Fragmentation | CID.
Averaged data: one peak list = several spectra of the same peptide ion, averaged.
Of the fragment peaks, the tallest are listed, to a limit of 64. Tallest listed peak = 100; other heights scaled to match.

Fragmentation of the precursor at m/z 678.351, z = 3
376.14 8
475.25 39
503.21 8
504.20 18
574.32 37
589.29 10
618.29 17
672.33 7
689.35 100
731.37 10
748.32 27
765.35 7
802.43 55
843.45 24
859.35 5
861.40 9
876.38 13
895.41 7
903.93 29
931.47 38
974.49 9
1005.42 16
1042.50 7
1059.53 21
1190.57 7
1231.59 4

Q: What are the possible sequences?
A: ILPYDQLMQELDVSNVR (99%)

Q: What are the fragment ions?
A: {"376.14": "PYD internal", "475.25": "y4", "504.20": "PYDQ internal", "574.32": "y5", "672.33": "precursor-H2O 3+", "689.35": "y6", "748.32": "PYDQLM internal", "765.35": "y13-NH3 2+", "802.43": "y7", "843.45": "b7", "895.41": "y15-NH3 2+", "903.93": "y15 2+", "931.47": "y8", "974.49": "b8", "1042.50": "y9-NH3", "1059.53": "y9", "1190.57": "y10", "1231.59": "b10"}

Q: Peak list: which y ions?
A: y4, y5, y6, y7, y8, y9, y10 and y15.

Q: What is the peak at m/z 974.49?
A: Ion: b8. m/z: 974.49. Corresponds to the first 8 residues (ILPYDQLM), charge 1+.